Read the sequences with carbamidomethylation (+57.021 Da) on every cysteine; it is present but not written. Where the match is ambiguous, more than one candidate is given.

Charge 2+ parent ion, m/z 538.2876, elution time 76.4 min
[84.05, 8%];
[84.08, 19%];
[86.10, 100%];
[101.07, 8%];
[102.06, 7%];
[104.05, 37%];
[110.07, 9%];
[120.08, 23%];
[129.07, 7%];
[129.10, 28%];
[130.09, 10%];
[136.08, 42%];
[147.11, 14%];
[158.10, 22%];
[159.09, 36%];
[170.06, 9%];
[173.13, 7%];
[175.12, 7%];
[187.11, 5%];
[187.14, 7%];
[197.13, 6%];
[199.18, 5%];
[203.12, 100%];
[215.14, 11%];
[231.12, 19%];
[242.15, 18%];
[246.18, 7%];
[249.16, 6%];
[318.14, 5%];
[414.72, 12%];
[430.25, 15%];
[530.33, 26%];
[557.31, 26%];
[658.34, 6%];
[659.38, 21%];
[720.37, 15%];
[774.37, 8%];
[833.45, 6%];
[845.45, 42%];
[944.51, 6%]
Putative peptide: MVWEGAGVVK, 99%
Chemical formula: C49H78N12O13S
Calculated monoisotopic mass: 1074.5532 Da
Mass error: +6.9 ppm
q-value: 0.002
Source protein: nucleoside-diphosphate kinase (NEMVEDRAFT_v1g115087, A7SE67)
Order not fixed by the main ion series: M1-V2, G5-V8
Peak labels: {"147.11": "y1", "246.18": "y2", "530.33": "y6", "659.38": "y7", "845.45": "y8", "231.12": "b2", "129.10": "y1-H2O", "130.09": "y1-NH3", "414.72": "y8-NH3²⁺", "203.12": "a2", "101.07": "int GA-CO", "129.07": "int GA", "84.05": "immonium E-H2O", "84.08": "immonium K-NH3", "102.06": "immonium E", "104.05": "immonium M", "159.09": "immonium W"}

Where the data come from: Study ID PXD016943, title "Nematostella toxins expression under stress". Biological source: Nematostella vectensis. The sample: material: whole polyps (3 females pooled); strain: North Carolina population; treatment: control (20 °C, normal conditions). Proteolytic enzyme: trypsin. Fragmentation was carried out by HCD, with Q Exactive as the instrument.